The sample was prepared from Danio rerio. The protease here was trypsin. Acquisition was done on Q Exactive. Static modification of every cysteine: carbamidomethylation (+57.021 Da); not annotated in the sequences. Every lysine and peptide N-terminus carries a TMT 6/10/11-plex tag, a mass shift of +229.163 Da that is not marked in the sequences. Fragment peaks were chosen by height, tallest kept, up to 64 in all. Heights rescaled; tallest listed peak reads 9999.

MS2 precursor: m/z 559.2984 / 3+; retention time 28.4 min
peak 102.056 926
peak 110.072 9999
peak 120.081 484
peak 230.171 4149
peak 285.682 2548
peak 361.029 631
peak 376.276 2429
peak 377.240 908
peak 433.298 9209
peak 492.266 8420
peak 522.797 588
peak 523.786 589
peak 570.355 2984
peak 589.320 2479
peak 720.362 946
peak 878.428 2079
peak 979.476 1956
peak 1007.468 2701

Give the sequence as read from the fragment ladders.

Precursor m/z 559.2984, charge 3+, neutral mass 1674.873 Da.

The y ladder begins at 19.018 (water plus a proton) and is read from the C-terminus:
y1 376.276: +357.258 = K(+229.16)
y2 433.298: +57.022 = G
y3 570.355: +137.057 = H
MH+ minus the last y ion: 1105.53 = a gap of unknown composition

The b ladder begins at 1.007 (a proton) and is read from the N-terminus:
b1 377.240: +376.233 = F with the terminal +229.16
b2 492.266: +115.026 = D
b3 589.320: +97.054 = P
b4 720.362: +131.042 = M
b6 878.428: +158.066 = perhaps A + S, or G + T (order unknown)
b7 1007.468: +129.040 = E

Given the precursor mass, the b ion at 1007.468 and the y ion at 570.355 break bonds that are 99.06 apart: V

The steps fix FDPM[gap 158.066]EVHGK, where a mass stands for residues that they leave open.

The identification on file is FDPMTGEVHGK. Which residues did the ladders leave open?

158.066: TG, 158.069 by calculation
Its calculated mass is 1674.881 Da, and the precursor gives 1674.873.

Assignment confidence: confident
Peak labels:
y1	376.276
y2	433.298
y3	570.355
y3++	285.682
b1	377.240
b2	492.266
b3	589.320
b4	720.362
b6	878.428
b7	1007.468
a7	979.476
imm. E	102.056
imm. H	110.072
imm. F	120.081
tag ion	230.171